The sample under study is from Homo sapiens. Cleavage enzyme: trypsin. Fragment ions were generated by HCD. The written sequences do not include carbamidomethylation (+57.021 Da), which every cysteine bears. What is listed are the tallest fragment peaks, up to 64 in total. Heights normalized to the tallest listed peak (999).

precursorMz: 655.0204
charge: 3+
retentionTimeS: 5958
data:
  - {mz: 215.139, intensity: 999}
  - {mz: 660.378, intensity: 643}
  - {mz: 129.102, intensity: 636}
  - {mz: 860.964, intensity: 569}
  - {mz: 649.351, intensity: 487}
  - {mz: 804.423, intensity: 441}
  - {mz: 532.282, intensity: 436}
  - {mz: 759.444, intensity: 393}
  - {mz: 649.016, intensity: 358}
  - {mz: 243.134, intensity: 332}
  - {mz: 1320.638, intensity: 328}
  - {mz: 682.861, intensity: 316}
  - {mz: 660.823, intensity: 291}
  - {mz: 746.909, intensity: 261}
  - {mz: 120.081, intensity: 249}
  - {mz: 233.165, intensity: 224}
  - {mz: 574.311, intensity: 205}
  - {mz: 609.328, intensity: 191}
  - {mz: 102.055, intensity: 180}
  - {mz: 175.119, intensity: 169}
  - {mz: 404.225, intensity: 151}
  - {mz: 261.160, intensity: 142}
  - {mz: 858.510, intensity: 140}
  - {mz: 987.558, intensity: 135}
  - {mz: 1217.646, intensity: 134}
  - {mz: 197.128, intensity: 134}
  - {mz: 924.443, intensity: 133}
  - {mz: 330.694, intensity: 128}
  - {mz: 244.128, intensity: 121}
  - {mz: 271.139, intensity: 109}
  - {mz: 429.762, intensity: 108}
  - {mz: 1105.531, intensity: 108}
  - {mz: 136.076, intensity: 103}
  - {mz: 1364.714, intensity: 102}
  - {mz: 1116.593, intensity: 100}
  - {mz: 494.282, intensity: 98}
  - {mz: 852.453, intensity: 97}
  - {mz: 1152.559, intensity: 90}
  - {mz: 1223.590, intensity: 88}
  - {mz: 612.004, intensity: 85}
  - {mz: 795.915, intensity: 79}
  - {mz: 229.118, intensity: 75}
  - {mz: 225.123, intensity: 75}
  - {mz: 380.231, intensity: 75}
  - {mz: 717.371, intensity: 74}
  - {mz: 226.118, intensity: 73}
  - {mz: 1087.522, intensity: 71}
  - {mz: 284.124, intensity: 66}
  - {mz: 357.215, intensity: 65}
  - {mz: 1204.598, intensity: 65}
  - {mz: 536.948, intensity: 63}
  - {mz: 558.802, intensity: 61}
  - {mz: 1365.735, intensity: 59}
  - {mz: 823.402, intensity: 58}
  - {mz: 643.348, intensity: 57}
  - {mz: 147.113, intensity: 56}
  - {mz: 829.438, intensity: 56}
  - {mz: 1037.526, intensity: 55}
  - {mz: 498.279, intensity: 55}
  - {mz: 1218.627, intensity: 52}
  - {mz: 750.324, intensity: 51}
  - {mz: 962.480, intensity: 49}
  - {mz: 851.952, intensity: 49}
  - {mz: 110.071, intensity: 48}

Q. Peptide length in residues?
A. It has 16 residues.

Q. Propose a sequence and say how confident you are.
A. EILDKFTEEVVKQTQR
Probability correct: 99%

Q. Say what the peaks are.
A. [(102.055, "a1"), (120.081, "imm(F)"), (175.119, "y1"), (215.139, "a2"), (225.123, "b2-H2O"), (229.118, "int LD"), (243.134, "b2"), (244.128, "int DK"), (330.694, "y5^2"), (357.215, "int LDK"), (380.231, "y6^2"), (404.225, "y3"), (429.762, "y7^2"), (494.282, "y8^2"), (532.282, "y4"), (558.802, "y9^2"), (574.311, "y14^3"), (609.328, "y10^2"), (612.004, "y15^3"), (643.348, "y5-NH3"), (649.016, "precursor-H2O^3"), (649.351, "precursor-NH3^3"), (660.378, "y5"), (682.861, "y11^2"), (746.909, "y12^2"), (759.444, "y6"), (795.915, "y13-NH3^2"), (804.423, "y13^2"), (829.438, "b7-H2O"), (851.952, "y14-H2O^2"), (852.453, "y14-NH3^2"), (858.510, "y7"), (860.964, "y14^2"), (987.558, "y8"), (1087.522, "b9-H2O"), (1105.531, "b9"), (1116.593, "y9"), (1204.598, "b10"), (1217.646, "y10"), (1364.714, "y11")]